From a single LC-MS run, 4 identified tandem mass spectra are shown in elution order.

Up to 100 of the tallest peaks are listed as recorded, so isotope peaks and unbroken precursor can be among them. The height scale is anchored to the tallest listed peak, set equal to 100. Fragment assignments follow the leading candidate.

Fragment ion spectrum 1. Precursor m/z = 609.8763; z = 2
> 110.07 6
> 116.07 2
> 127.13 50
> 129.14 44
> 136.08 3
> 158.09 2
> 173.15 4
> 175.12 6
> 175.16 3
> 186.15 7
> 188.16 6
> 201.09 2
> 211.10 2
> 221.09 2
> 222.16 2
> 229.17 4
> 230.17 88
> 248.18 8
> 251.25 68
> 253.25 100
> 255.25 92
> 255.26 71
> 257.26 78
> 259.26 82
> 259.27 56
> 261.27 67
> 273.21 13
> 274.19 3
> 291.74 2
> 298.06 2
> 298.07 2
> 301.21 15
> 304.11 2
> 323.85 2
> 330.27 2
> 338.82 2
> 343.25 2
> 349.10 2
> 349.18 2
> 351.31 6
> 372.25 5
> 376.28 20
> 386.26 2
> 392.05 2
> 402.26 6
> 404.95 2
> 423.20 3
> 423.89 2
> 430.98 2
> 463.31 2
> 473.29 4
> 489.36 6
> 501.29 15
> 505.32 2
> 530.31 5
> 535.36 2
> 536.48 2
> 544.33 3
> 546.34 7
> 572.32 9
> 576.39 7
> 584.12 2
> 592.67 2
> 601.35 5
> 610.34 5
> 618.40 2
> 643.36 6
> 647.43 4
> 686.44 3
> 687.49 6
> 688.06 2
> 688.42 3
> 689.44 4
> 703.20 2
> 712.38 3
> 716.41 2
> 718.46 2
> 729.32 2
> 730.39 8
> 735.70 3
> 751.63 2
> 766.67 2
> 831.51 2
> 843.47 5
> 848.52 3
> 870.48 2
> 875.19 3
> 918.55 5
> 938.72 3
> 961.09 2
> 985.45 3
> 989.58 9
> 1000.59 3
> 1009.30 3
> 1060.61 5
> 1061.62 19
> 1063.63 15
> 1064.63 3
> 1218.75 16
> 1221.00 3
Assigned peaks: 376.28 [y1 +K[TMT6plex]]; 489.36 [y2 +I]; 576.39 [y3 +S]; 647.43 [y4 +A]; 718.46 [y5 +A]; 918.55 [y7 +AE]; 301.21 [b1 +[TMT6plex]-A]; 372.25 [b2 +A]; 501.29 [b3 +E]; 572.32 [b4 +A]; 643.36 [b5 +A]; 730.39 [b6 +S]; 843.47 [b7 +I]; 712.38 [b6-H2O]; 273.21 [a1]; 473.29 [a3]; 544.33 [a4]; 1218.75 [precursor]; 230.17 [tag ion]; 127.13 [reporter ion]; 129.14 [reporter ion]
ID: [TMT6plex]-AAEAASIK[TMT6plex] [highly likely, 90%]

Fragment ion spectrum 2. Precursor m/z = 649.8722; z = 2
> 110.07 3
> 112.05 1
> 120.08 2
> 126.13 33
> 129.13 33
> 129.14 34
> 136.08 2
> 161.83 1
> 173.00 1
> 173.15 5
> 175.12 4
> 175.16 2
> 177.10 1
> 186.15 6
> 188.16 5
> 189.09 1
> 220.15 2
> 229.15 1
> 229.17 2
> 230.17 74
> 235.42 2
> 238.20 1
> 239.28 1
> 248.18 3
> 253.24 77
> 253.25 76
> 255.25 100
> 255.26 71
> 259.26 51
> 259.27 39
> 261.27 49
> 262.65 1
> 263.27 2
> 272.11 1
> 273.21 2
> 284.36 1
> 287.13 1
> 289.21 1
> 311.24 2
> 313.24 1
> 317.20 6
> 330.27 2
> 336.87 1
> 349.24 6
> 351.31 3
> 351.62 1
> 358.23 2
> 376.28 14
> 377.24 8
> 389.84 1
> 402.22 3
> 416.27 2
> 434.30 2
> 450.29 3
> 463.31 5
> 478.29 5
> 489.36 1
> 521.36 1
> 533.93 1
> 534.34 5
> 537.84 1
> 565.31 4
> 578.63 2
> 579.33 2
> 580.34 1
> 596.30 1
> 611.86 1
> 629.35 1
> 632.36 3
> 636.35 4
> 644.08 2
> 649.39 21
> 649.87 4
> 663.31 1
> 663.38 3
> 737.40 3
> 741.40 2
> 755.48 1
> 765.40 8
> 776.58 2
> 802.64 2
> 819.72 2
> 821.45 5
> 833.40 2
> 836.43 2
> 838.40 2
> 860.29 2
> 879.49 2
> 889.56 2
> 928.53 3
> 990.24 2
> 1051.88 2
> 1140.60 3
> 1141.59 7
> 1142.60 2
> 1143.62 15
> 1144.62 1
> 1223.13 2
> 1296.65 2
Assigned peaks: 376.28 [y1 +K[TMT6plex]]; 463.31 [y2 +S]; 534.34 [y3 +A]; 663.38 [y4 +E]; 821.45 [y6 +SA]; 377.24 [b1 +[TMT6plex]-F]; 478.29 [b2 +T]; 565.31 [b3 +S]; 636.35 [b4 +A]; 765.40 [b5 +E]; 836.43 [b6 +A]; 402.22 [y6-H2O^2]; 349.24 [a1]; 450.29 [a2]; 737.40 [a5]; 649.87 [precursor^2]; 120.08 [imm(F)]; 230.17 [tag ion]; 126.13 [reporter ion]; 129.13 [reporter ion]; 129.14 [reporter ion]
ID: [TMT6plex]-FTSAEASK[TMT6plex] [highly likely, 90%]

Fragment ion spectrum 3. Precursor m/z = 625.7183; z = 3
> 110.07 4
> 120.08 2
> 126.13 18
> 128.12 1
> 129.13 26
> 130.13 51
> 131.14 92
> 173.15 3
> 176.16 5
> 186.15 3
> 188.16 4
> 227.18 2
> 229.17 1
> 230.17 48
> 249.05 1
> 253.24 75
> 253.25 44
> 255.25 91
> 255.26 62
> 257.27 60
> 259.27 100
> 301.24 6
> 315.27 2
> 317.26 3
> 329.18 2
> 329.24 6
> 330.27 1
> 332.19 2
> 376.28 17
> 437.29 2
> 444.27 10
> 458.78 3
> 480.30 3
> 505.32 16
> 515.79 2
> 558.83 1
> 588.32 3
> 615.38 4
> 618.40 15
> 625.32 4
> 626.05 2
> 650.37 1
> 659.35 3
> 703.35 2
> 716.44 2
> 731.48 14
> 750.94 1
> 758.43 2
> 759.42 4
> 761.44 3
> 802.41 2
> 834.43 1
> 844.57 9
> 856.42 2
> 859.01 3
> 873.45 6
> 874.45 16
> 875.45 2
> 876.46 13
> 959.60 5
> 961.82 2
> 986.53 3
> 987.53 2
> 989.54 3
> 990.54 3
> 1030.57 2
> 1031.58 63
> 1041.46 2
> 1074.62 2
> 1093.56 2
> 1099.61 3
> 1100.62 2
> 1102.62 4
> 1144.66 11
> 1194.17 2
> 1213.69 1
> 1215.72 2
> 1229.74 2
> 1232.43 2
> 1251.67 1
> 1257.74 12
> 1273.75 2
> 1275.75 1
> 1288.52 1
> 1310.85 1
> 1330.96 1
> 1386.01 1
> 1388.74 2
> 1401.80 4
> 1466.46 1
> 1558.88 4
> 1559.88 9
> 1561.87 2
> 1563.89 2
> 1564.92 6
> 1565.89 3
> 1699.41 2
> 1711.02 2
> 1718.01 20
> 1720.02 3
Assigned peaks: 376.28 [y1 +K[TMT6plex]]; 505.32 [y2 +E]; 618.40 [y3 +I]; 731.48 [y4 +L]; 844.57 [y5 +I]; 959.60 [y6 +D]; 480.30 [y6^2]; 1074.62 [y7 +D]; 716.44 [y8^2 +K[TMT6plex]]; 329.24 [b1 +[TMT6plex]-V]; 444.27 [b2 +D]; 458.78 [b4^2 +K[TMT6plex]D]; 1031.58 [b5 +D]; 1144.66 [b6 +I]; 1257.74 [b7 +L]; 301.24 [a1]; 588.32 [internal DK[TMT6plex]D]; 703.35 [internal DK[TMT6plex]DD]; 230.17 [tag ion]; 126.13 [reporter ion]; 128.12 [reporter ion]; 129.13 [reporter ion]; 130.13 [reporter ion]; 131.14 [reporter ion]
ID: [TMT6plex]-VDK[TMT6plex]DDILIEK[TMT6plex] [almost certain, 99%]

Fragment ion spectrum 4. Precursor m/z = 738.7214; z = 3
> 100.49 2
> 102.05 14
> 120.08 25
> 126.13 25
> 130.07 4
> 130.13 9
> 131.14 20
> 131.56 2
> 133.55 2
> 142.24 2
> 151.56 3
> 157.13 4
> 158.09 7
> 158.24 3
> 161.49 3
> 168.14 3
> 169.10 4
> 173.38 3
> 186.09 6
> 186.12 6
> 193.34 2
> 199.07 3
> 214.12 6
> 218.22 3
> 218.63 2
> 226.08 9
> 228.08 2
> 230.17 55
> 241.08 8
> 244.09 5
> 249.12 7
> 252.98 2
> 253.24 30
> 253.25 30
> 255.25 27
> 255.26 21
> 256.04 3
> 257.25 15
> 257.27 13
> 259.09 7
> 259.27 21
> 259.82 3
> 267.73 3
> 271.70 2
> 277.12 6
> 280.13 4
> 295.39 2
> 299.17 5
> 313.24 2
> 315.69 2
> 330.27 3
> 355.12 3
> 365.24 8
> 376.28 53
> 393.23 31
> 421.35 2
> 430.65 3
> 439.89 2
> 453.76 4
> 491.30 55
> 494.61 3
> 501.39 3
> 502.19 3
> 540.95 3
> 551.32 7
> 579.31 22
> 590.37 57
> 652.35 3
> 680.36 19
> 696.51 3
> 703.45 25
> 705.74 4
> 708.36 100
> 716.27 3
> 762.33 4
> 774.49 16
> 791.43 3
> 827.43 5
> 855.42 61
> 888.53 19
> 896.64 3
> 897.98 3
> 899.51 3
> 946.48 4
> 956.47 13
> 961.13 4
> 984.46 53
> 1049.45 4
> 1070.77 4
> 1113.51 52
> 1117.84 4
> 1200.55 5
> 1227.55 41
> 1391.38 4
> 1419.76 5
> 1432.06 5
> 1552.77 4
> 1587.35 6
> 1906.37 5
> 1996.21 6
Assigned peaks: 376.28 [y1 +K[TMT6plex]]; 491.30 [y2 +D]; 590.37 [y3 +V]; 703.45 [y4 +L]; 774.49 [y5 +A]; 888.53 [y6 +N]; 393.23 [b1 +[TMT6plex]-Y]; 579.31 [b2 +W]; 708.36 [b3 +E]; 855.42 [b4 +F]; 984.46 [b5 +E]; 1113.51 [b6 +E]; 1227.55 [b7 +N]; 365.24 [a1]; 551.32 [a2]; 827.43 [a4]; 956.47 [a5]; 158.09 [internal NA-CO]; 186.09 [internal NA]; 186.12 [internal NV-CO]; 214.12 [internal NV]; 226.08 [internal EN-H2O]; 241.08 [internal EE-H2O]; 244.09 [internal EN]; 249.12 [internal EF-CO]; 259.09 [internal EE]; 277.12 [internal EF]; 299.17 [internal NAL]; 102.05 [imm(E)]; 120.08 [imm(F)]; 230.17 [tag ion]; 126.13 [reporter ion]; 130.13 [reporter ion]; 131.14 [reporter ion]
ID: [TMT6plex]-YWEFEENVNALVDK[TMT6plex] [almost certain, 99%]

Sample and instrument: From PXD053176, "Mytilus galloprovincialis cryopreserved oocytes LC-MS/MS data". The sample analysed here came from Mytilus galloprovincialis. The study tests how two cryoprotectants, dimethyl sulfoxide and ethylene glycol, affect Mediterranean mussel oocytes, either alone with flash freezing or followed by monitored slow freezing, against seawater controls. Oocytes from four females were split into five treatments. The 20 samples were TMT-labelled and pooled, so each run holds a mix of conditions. Recorded for this sample: material: oocytes; multiplexed conditions: seawater control, DMSO 1.5 M, ethylene glycol 1.5 M, each cryoprotectant with flash freezing or monitored slow freezing; fraction: 4. Protease used: trypsin. For these measurements the instrument was LTQ Orbitrap Elite.